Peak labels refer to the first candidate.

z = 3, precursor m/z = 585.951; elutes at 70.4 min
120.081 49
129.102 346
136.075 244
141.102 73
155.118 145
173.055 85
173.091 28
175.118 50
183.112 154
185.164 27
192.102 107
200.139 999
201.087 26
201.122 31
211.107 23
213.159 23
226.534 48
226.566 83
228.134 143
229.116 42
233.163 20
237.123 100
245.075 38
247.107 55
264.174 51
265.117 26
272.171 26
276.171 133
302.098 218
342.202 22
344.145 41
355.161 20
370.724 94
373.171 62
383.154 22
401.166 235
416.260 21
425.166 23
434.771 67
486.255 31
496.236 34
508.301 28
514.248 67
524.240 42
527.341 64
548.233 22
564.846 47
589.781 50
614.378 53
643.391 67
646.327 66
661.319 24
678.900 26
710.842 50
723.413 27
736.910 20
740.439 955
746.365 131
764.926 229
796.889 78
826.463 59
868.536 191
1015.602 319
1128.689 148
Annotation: 175.118 (y1), 272.171 (y2), 527.341 (y4), 264.174 (y4^2), 589.781 (y9^2), 646.327 (y10^2), 710.842 (y11^2), 746.365 (y12^2), 796.889 (y13^2), 265.117 (b2), 247.107 (b2-H2O), 237.123 (a2), 120.081 (Imm-F), 136.075 (Imm-Y)
ID: YTAELMEEFDVRPR
Conf.: very high
Modifications: none
Molecular formula: C77H118N20O25S
Monoisotopic mass: 1754.8298 Da
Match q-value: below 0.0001
Protein match: ATPase component of uncharacterized ABC-type transporter (Ferpe_0005, H9U9H5)
Measured neutral mass: 1754.831 Da
Further peaks fit a co-eluting peptide: NIGDEVIFKPGGIIQR, charge 3, m/z 586.00; its peaks: 228.134 (b2), 416.260 (y3), 643.391 (y6), 740.439 (y7), 868.536 (y8), 1015.602 (y9), 1128.689 (y10)

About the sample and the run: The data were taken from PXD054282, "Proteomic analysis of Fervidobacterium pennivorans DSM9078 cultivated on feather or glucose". Organism(s): Fervidobacterium pennivorans DSM 9078. The sample: strain: DSM 9078; genome: CP003260. Protease: trypsin. Acquisition instrument: Orbitrap Exploris 480.